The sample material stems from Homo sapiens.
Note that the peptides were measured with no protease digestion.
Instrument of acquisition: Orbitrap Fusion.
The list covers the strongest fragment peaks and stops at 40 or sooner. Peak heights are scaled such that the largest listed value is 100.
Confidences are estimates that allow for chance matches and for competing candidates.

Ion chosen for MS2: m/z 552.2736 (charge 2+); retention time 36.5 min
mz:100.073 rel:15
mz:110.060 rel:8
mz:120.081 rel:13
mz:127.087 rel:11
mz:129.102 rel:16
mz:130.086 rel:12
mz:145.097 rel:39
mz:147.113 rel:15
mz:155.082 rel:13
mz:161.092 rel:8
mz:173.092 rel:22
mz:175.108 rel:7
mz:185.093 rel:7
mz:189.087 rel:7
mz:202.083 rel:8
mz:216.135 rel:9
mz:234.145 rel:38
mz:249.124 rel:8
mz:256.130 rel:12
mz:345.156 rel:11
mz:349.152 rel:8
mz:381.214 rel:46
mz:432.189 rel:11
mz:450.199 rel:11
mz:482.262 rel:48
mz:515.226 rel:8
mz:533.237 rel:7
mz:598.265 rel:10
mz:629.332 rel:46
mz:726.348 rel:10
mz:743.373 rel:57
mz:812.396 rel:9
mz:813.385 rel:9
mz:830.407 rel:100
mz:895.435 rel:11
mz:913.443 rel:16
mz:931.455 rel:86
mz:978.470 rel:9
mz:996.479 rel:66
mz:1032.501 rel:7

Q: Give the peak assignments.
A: 147.113 y1; 234.145 y2; 381.214 y3; 482.262 y4; 629.332 y5; 743.373 y6; 830.407 y7; 931.455 y8; 1032.501 y9; 173.092 b2; 129.102 y1-H2O; 130.086 y1-NH3; 216.135 y2-H2O; 726.348 y6-NH3; 812.396 y7-H2O; 813.385 y7-NH3; 913.443 y8-H2O; 155.082 b2-H2O; 256.130 b3-H2O; 145.097 a2; 161.092 TS-CO internal; 189.087 TS internal; 202.083 SN internal; 249.124 FT internal; 349.152 SNF internal; 450.199 TSNF internal; 120.081 F immonium

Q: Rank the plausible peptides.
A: ATTSNFTFSK
Posterior probability: 0.99

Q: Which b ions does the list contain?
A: b2.

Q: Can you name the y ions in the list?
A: y1, y2, y3, y4, y5, y6, y7, y8 and y9.

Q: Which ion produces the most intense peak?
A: The ion at m/z 830.407 is y7, corresponding to the last 7 residues (SNFTFSK), charge 1+.

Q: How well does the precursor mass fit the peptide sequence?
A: The expected m/z is 552.2720, making the error +2.9 ppm.